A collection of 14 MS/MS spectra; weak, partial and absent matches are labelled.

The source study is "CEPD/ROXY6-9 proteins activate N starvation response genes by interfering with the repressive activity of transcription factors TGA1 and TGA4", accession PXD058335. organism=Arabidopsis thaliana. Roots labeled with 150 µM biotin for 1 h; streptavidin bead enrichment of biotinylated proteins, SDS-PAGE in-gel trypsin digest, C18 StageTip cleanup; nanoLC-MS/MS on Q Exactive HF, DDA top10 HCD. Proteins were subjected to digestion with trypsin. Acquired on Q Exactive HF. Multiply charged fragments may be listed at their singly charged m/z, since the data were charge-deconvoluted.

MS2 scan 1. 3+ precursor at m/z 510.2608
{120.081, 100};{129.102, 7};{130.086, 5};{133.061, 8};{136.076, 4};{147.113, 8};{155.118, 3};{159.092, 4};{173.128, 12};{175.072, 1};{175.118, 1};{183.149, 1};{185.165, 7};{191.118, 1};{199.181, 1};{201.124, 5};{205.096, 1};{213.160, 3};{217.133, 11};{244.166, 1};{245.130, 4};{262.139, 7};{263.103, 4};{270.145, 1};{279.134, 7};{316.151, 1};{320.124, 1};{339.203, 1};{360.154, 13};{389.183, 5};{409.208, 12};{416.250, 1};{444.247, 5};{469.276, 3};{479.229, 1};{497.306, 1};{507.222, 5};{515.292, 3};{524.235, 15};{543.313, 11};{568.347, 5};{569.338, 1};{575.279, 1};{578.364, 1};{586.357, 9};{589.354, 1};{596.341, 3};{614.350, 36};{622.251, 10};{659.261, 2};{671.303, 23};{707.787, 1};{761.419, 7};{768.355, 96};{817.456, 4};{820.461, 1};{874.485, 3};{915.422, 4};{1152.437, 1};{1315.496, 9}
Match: KTS[+27.9949]VVAFPFDFDK, 35%; or [+27.9949]-KTSVVAFPFDFDK, 35%; or KT[+27.9949]SVVAFPFDFDK, 20%
Interpreted peaks (best match): 120.08: imm. F, 768.36: y6, 614.35: b6, 671.30: y5, 524.24: y4, 360.15: internal-PFD, 409.21: y3, 543.31: b5, 217.13: internal-FP-CO, 622.25: internal-PFDFD, 586.36: a6, 147.11: y1, 761.42: b7, 129.10: y1-H2O, 262.14: y2, 444.25: b4, 507.22: internal-FPFD, 130.09: y1-NH3, 245.13: internal-FP, 263.10: internal-FD, 915.42: y7, 596.34: b6-H2O, 416.25: a4, 316.15: internal-TS[+27.9949]V

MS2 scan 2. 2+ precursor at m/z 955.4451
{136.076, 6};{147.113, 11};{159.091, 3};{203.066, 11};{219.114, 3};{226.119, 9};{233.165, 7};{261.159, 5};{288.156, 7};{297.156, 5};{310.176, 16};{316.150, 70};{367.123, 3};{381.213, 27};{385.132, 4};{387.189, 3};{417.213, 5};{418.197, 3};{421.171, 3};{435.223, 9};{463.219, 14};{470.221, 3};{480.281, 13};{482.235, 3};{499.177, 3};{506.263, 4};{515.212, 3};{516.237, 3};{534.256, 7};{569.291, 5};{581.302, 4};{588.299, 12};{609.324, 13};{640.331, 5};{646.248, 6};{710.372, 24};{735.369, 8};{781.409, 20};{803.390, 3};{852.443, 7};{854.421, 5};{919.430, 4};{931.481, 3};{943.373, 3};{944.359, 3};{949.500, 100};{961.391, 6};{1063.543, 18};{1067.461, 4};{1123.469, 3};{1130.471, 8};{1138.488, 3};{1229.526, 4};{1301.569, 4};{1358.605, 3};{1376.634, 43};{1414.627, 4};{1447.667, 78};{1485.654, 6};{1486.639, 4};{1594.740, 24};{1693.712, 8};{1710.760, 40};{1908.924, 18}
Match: SDLFAD[-18.0106]ESNPAATEVAYK, 75%; or SDLFADE[-18.0106]SNPAATEVAYK, 10%; or SDLFADES[-18.0106]NPAATEVAYK, 5%
Interpreted peaks (best match): 949.50: y9, 1447.67: y14, 316.15: b3, 1376.63: y13, 381.21: y3, 1594.74: y15, 710.37: y6, 781.41: y7, 1063.54: y10, 310.18: y2, 463.22: b4, 480.28: y4, 609.32: y5, 203.07: b2, 147.11: y1, 435.22: a4, 288.16: a3, 233.17: internal-LF-CO, 534.26: b5, 852.44: y8, 136.08: imm. Y, 961.39: b9, 569.29: internal-PAATEV, 261.16: internal-LF, 854.42: y16^2+, 506.26: a5, 1301.57: b13, 219.11: internal-FA, 943.37: b9-H2O, 470.22: internal-PAATE, 931.48: y9-H2O, 944.36: b9-NH3

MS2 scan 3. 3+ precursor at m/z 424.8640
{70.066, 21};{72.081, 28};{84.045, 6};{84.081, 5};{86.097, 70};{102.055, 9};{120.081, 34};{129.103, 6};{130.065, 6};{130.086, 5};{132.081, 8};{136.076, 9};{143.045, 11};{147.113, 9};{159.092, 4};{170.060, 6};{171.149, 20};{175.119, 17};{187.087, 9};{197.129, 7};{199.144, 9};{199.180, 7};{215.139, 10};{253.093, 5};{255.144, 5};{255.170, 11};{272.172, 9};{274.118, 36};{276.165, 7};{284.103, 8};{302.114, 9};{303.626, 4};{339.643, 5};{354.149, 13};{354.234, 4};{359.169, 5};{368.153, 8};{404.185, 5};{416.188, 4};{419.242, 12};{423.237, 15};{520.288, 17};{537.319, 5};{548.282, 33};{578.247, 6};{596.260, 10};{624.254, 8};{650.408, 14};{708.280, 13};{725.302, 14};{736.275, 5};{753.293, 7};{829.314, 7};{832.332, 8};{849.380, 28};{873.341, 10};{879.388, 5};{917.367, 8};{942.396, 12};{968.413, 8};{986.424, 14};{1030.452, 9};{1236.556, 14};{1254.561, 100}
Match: ELLTEEPFTR with a calcium ion in place of two protons (+37.947 Da) (unlocalised), 75%; or anything else, 25%
Interpreted peaks: 86.10: imm. L/I, 120.08: imm. F, 70.07: imm. P, 520.29: y4, 175.12: y1, 423.24: y3, 725.30: a6, 215.14: a2, 596.26: a5, 102.06: a1, 1030.45: y8, 917.37: y7, 832.33: b7-H2O, 624.25: b5, 753.29: b6, 276.17: y2, 84.05: imm. E-H2O

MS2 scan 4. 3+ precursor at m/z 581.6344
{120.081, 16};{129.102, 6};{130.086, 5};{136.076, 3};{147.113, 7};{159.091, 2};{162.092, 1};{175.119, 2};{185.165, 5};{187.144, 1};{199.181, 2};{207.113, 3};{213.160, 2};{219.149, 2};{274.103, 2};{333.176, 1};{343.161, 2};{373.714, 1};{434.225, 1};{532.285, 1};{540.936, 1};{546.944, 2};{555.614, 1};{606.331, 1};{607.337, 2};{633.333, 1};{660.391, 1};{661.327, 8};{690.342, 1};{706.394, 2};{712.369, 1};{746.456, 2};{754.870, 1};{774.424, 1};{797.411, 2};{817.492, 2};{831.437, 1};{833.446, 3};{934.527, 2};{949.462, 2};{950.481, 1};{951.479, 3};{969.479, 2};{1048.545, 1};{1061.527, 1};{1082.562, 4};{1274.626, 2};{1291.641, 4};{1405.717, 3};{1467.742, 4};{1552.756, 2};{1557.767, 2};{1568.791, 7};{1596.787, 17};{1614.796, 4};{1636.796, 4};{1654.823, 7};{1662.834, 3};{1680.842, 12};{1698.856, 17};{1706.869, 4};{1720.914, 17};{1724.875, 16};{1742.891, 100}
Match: FVREELGTELLTGEK with a sodium ion in place of a proton (+21.982 Da); the site is not settled, 90%
Interpreted peaks: 1742.89: prec, 1596.79: b14, 120.08: imm. F, 661.33: b5, 1568.79: a14, 147.11: y1, 129.10: y1-H2O, 130.09: y1-NH3, 1467.74: b13, 1082.56: y10, 951.48: y9-H2O, 219.15: a2, 969.48: y9, 333.18: y3, 831.44: b7, 660.39: y6, 434.23: y4, 532.29: b4, 774.42: b6, 633.33: a5

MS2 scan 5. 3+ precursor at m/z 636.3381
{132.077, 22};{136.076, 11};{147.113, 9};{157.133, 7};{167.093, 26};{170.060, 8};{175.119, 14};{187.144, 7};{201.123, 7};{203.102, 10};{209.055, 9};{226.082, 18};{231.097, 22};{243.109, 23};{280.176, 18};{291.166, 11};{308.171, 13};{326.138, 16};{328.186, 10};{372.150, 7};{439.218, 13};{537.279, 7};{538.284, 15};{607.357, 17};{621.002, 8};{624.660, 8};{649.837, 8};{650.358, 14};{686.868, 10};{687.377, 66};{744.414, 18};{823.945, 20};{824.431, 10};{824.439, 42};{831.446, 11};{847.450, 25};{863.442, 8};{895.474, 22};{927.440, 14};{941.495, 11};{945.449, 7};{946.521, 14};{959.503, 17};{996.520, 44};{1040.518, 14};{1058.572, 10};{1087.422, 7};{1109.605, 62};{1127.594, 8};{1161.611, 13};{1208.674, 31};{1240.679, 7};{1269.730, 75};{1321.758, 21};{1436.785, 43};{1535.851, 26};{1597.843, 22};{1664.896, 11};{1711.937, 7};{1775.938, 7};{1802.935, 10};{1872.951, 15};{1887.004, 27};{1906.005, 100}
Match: NQT[+27.9949]VDLVLTAHPTQSVR, 90%
Mods: formylation on T3; Precursor error: +0.9 ppm
Interpreted peaks: 687.38: y6, 1109.61: y10, 996.52: y9, 1436.79: y13, 824.44: y7, 1208.67: y11, 1535.85: y14, 243.11: b2, 895.47: y8, 1321.76: y12, 823.95: y15-H2O^2+, 226.08: b2-NH3, 175.12: y1, 1664.90: y15, 328.19: internal-VDL, 1775.94: y16-NH3, 372.15: b3

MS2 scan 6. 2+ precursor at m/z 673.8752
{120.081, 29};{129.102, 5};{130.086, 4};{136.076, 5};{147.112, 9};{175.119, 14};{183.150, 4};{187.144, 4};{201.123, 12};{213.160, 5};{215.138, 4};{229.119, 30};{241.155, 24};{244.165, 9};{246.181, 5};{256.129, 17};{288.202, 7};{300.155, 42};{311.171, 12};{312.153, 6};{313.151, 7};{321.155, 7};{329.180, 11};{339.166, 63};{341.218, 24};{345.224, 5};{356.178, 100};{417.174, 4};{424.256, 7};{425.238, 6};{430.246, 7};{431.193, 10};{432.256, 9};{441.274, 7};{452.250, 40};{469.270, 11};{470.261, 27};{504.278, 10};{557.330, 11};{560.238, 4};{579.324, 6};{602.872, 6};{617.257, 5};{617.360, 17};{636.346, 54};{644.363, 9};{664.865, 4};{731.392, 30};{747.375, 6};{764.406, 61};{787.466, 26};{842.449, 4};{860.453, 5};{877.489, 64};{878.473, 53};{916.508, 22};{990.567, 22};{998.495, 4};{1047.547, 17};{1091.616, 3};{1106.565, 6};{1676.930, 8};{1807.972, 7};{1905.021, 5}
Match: [+27.9949]-INTLLQGFSGIR, 90%
Mods: formylation on the N-terminus; Precursor error: +0.3 ppm; Protein: Phenylalanine ammonia-lyase 1 (PAL1, P35510)
Interpreted peaks: 877.49: y8, 339.17: b3-H2O, 764.41: y7, 636.35: y6, 452.25: b4-H2O, 120.08: imm. F, 470.26: b4, 990.57: y9, 256.13: b2, 175.12: y1, 329.18: a3, 432.26: y4, 430.25: y8-H2O^2+, 288.20: y2, 579.32: y5, 747.38: y7-NH3, 345.22: y3, 187.14: internal-TL-CO, 215.14: internal-TL, 664.87: prec-H2O^2+, 1091.62: y10

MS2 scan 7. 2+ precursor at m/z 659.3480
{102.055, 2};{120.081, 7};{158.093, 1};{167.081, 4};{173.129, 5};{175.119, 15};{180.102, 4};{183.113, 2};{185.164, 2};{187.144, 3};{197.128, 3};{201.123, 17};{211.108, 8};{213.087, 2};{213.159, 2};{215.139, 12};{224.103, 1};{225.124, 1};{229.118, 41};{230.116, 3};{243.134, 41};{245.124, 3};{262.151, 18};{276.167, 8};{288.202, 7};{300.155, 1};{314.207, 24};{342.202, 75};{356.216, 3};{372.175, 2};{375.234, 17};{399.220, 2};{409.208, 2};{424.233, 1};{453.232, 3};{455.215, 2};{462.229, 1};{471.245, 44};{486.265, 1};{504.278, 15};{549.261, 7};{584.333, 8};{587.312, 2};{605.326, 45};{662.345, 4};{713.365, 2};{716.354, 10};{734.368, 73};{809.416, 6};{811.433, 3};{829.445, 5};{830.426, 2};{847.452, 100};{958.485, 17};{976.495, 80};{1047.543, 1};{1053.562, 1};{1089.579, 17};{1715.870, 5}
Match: [+27.9949]-TVLELETELSR, 85%; or anything else, 15%
Mods: formylation on the N-terminus; Precursor error: -0.7 ppm
Interpreted peaks: 847.45: y7, 976.50: y8, 342.20: b3, 734.37: y6, 605.33: y5, 471.25: b4, 229.12: b2, 243.13: internal-LE, 314.21: a3, 262.15: y2, 1089.58: y9, 201.12: a2, 958.49: y8-H2O, 375.23: y3, 175.12: y1, 504.28: y4, 215.14: internal-LE-CO, 716.35: y6-H2O, 584.33: b5, 211.11: b2-H2O, 829.45: y7-H2O, 453.23: b4-H2O, 356.22: internal-LEL, 245.12: y2-NH3, 830.43: y7-NH3, 587.31: y5-H2O, 372.18: internal-ELE, 213.16: internal-VL, 713.37: b6, 185.16: internal-VL-CO, 102.06: a1, 225.12: internal-LE-H2O, 158.09: y1-NH3, 486.27: y4-H2O, 424.23: y7^2+

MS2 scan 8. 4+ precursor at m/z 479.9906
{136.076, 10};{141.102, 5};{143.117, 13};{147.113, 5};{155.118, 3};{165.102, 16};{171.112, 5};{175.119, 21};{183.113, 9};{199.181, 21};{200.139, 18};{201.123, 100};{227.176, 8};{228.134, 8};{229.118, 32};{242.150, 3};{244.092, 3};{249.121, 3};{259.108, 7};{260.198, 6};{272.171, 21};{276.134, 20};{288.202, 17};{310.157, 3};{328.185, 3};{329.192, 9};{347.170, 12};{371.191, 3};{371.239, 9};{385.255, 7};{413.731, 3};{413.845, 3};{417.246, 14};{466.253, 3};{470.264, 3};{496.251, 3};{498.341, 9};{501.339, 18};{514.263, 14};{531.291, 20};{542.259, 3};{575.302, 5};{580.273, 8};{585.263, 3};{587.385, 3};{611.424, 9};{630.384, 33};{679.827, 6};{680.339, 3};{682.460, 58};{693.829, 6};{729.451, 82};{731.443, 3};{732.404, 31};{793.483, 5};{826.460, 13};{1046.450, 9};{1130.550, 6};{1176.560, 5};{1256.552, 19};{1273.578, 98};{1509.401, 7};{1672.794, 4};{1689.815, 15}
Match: NLVYKEPLYDINELR + a calcium ion in place of two protons (+37.947 Da) (site open), 40%; or anything else, 60%
Interpreted peaks: 1273.58: b10, 175.12: y1, 531.29: y4, 1256.55: b10-NH3, 200.14: a2, 288.20: y2, 1689.82: y13, 417.25: y3, 514.26: y4-NH3, 136.08: imm. Y, 228.13: b2, 693.83: b11^2+, 1672.79: y13-NH3, 470.26: b8-H2O^2+, 413.73: b7-H2O^2+

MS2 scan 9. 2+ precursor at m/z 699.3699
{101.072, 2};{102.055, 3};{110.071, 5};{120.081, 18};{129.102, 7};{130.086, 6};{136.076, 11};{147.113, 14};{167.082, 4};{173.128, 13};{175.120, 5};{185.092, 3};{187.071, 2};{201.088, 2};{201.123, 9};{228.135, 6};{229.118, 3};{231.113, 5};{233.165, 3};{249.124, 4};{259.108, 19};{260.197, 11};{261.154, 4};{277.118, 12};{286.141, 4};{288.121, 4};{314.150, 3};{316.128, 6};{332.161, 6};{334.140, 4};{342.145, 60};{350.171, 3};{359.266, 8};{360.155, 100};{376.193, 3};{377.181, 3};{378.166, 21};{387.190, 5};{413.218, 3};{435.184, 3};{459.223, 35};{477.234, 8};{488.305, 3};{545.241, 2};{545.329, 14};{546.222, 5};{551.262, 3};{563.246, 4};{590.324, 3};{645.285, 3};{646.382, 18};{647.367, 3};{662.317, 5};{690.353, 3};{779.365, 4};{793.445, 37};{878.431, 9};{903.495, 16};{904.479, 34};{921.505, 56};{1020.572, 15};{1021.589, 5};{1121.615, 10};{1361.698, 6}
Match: [+27.9949]-FTTVQFTGEVLK, 85%; or FT[+27.9949]TVQFTGEVLK, 5%
Mods: formylation on the N-terminus; Precursor error: +1.0 ppm
Interpreted peaks (best match): 360.16: b3-H2O, 921.51: y8, 793.45: y7, 459.22: b4-H2O, 904.48: y8-NH3, 378.17: b3, 259.11: b2-H2O, 120.08: imm. F, 646.38: y6, 903.50: y8-H2O, 1020.57: y9, 545.33: y5, 147.11: y1, 173.13: internal-TV-CO, 277.12: b2, 260.20: y2, 1121.62: y10, 201.12: internal-TV, 359.27: y3, 477.23: b4, 129.10: y1-H2O, 130.09: y1-NH3, 228.14: internal-VQ, 387.19: internal-TGEV, 249.12: a2, 286.14: internal-GEV, 288.12: internal-TGE, 102.06: imm. E, 350.17: a3, 377.18: internal-QFT, 488.31: y4, 229.12: internal-EV, 435.18: internal-FTGE, 187.07: internal-GE, 101.07: imm. Q

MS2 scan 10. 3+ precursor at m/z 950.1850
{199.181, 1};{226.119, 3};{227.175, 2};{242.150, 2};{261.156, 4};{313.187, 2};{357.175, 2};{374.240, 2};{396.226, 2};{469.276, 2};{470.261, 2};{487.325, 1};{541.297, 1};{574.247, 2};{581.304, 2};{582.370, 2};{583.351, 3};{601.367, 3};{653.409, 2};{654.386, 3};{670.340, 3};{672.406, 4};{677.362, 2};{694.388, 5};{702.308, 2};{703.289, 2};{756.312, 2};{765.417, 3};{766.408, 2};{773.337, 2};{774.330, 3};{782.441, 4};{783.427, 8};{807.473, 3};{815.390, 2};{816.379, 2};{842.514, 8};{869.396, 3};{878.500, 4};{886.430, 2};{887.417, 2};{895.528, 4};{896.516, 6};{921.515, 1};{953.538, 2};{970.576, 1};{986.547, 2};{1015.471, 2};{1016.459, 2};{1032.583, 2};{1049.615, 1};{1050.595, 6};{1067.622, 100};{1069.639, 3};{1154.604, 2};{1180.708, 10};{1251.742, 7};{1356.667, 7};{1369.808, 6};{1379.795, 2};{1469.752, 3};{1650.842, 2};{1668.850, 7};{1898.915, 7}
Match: LLN[+0.9840]QLAEIGNSSDLQALPQGLANLLNK, 70%; or LLNQ[+0.9840]LAEIGNSSDLQALPQGLANLLNK, 25%
Interpreted peaks (best match): 1067.62: y10, 1180.71: y11, 783.43: b7, 842.51: y8, 1356.67: b13, 1668.85: b16, 1251.74: y12, 896.52: b8, 1050.60: y10-NH3, 672.41: y6, 261.16: y2, 878.50: b8-H2O, 654.39: b6, 601.37: y5, 583.35: b5, 226.12: internal-PQ, 1469.75: b14, 765.42: b7-H2O, 470.26: b4, 374.24: y3, 953.54: b9, 357.18: internal-LN[+0.9840]Q, 313.19: internal-QLA, 1379.80: y13, 396.23: internal-LPQG, 1650.84: b16-H2O, 581.30: internal-PQGLAN, 242.15: internal-QL, 1154.60: b11, 766.41: b7-NH3, 227.18: b2, 970.58: y9, 487.33: y4, 199.18: a2

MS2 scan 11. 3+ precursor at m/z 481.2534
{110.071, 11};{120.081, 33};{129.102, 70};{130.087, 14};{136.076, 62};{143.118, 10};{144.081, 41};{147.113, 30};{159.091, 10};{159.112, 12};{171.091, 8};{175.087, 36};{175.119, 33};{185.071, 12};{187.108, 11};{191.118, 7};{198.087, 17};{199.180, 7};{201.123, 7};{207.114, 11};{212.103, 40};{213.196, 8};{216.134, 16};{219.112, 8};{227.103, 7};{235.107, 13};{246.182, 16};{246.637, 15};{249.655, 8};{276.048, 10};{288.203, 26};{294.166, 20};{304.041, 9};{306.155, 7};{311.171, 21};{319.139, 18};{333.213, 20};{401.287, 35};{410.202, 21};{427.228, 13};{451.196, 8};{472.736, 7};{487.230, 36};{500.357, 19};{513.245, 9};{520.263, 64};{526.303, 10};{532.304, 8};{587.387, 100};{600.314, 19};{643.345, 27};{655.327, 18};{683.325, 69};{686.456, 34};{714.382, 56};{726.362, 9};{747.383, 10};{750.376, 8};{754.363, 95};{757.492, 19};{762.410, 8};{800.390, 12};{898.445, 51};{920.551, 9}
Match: SKPNVW[+15.9949]AYFSVK, 90%
Mods: oxidation on W6; Precursor error: -1.2 ppm
Interpreted peaks: 129.10: y1-H2O, 136.08: imm. Y, 714.38: y6, 898.45: y7-H2O, 487.23: internal-NVW[+15.9949]A, 120.08: imm. F, 147.11: y1, 643.35: y5, 311.17: internal-PNV, 410.20: b4-NH3, 333.21: y3, 216.13: b2, 246.18: y2, 130.09: y1-NH3, 427.23: b4, 159.09: imm. W, 526.30: b5, 513.25: internal-PNVW[+15.9949], 472.74: b8-H2O^2+

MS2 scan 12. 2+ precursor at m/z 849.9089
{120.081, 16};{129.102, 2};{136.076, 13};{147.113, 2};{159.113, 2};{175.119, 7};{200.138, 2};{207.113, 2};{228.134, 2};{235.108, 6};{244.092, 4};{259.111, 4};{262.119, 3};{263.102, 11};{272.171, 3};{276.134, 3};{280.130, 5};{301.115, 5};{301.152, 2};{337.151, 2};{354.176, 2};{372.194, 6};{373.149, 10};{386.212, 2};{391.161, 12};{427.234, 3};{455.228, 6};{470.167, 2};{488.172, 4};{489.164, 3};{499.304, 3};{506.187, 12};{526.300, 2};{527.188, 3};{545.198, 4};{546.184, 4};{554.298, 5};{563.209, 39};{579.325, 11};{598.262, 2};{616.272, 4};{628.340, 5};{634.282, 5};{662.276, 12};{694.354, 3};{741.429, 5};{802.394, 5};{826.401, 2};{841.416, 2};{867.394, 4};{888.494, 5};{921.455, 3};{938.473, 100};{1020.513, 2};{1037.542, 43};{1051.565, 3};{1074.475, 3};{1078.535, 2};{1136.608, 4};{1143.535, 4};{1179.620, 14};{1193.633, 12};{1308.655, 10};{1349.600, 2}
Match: [+27.9949]-SFQDGVVPFDQYLR, 65%; or S[+27.9949]FQDGVVPFDQYLR, 20%; or anything else, 15%
Protein: Protein ELC (ELC, Q9LHG8)
Interpreted peaks (best match): 938.47: y7, 1037.54: y8, 563.21: b5, 120.08: imm. F, 136.08: imm. Y, 506.19: b4, 662.28: b6, 1193.63: y10, 391.16: b3, 263.10: b2, 579.33: y4, 373.15: b3-H2O, 1308.66: y11, 175.12: y1, 235.11: a2, 301.12: internal-QDG, 634.28: a6, 244.09: internal-QD, 488.17: b4-H2O, 545.20: b5-H2O, 546.18: b5-NH3, 1136.61: y9, 276.13: internal-FQ, 489.16: b4-NH3, 694.35: y5, 1020.51: y8-NH3, 841.42: y6

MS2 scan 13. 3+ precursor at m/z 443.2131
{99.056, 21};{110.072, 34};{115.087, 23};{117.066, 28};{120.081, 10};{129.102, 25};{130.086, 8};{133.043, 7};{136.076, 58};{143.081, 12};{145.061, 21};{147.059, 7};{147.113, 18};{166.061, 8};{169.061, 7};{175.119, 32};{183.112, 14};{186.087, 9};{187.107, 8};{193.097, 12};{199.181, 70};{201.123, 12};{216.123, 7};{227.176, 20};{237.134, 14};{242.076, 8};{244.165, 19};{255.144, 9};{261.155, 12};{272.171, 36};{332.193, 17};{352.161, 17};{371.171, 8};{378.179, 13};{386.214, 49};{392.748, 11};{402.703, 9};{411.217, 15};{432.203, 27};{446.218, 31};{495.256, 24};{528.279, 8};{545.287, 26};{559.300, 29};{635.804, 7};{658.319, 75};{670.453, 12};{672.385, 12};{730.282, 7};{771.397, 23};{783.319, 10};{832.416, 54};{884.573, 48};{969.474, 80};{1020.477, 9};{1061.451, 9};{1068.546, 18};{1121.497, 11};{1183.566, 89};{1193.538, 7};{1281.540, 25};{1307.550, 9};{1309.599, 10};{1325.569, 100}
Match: GSDVHC[+57.0215]ILC[+71.0371]PR, 90%
Mods: carbamidomethylation on C6 and propionamide on C9; Precursor error: +0.1 ppm
Interpreted peaks: 1183.57: y9, 969.47: y7, 832.42: y6, 272.17: y2, 110.07: imm. H, 175.12: y1, 446.22: y3, 559.30: y4, 117.07: a2, 145.06: b2, 1068.55: y8, 352.16: internal-DVH, 672.39: y5, 255.14: y2-NH3, 242.08: b3-H2O, 133.04: imm. C(cam), 635.80: y10^2+

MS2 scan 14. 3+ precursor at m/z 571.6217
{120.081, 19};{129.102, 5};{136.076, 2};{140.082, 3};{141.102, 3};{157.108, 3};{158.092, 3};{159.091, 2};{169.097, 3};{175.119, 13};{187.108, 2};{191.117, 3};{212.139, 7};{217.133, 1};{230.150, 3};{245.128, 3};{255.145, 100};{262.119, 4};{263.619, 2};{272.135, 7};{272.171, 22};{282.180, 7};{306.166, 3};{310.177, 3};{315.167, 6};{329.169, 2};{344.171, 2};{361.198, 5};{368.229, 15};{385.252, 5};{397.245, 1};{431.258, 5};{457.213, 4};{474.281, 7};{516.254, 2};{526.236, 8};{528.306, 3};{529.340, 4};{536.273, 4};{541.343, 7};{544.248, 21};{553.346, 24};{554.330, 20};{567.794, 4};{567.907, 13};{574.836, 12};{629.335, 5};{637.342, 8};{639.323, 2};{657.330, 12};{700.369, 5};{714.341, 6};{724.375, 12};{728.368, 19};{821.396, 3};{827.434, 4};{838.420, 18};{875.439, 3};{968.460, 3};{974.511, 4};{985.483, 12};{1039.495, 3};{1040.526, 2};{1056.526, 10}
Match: RN[+0.9840]GQSIAFNSYIWR, 98%
Mods: deamidation on N2; Precursor error: +0.1 ppm
Interpreted peaks: 544.25: b5, 728.37: b7, 120.08: imm. F, 838.42: y6, 175.12: y1, 657.33: b6, 985.48: y7, 724.38: y5, 1056.53: y8, 526.24: b5-H2O, 637.34: y4, 474.28: y3, 272.14: b2, 700.37: a7, 629.34: a6, 361.20: y2, 457.21: b4, 821.40: y6-NH3, 968.46: y7-NH3, 1039.50: y8-NH3, 157.11: y1-H2O, 875.44: b8, 158.09: y1-NH3, 136.08: imm. Y, 159.09: imm. W, 344.17: y2-NH3, 329.17: b6^2+, 516.25: a5, 639.32: b6-H2O, 263.62: b5-H2O^2+